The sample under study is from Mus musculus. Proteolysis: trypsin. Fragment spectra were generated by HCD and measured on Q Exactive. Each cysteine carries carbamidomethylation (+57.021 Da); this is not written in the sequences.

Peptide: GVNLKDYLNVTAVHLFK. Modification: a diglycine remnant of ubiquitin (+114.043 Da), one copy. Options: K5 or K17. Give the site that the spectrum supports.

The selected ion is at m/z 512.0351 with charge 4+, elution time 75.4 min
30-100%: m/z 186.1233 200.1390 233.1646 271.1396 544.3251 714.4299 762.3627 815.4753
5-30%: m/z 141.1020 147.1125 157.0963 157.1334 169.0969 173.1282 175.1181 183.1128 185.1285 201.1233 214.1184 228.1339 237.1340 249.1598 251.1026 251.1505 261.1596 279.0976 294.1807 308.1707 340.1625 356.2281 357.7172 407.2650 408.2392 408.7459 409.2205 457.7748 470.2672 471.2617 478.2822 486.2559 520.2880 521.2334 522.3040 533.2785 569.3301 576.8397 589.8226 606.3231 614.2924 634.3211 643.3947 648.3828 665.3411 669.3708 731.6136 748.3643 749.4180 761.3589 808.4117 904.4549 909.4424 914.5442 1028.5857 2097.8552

Ion evidence (y4 at 544.3251, y6 at 714.4299 and y7 at 815.4753) fits K5, not K17. The site of modification is K5; the peptide is GVNLK[GG]DYLNVTAVHLFK.

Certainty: 0.99
Annotation:
147.1125  y1
294.1807  y2
407.2650  y3
544.3251  y4
643.3947  y5
714.4299  y6
357.7172  y6²⁺
815.4753  y7
408.2392  y7²⁺
914.5442  y8
457.7748  y8²⁺
1028.5857  y9
157.0963  b2
271.1396  b3
904.4549  b7
308.1707  int. AVH
409.2205  int. TAVH
521.2334  int. K[GG]DY
634.3211  int. LK[GG]DY